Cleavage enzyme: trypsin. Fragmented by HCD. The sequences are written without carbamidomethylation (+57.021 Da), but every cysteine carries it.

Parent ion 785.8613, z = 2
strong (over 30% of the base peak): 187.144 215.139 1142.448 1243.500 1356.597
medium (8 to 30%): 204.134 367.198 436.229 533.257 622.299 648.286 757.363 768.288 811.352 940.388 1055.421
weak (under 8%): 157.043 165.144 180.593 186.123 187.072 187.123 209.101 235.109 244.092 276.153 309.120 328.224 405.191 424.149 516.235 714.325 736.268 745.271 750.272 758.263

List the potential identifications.
- TIITSDEYDQEEK [confident, 99%]

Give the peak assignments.
a2 187.144; b2 215.139; DQ internal 244.092; y2 276.153; b3 328.224; y3 405.191; y4-NH3 516.235; y4 533.257; y5 648.286; y6 811.352; y7 940.388; y8 1055.421; y9 1142.448; y10 1243.500; y11 1356.597

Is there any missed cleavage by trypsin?
It has none.

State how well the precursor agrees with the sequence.
Calculated m/z: 785.8596; error: +2.2 ppm.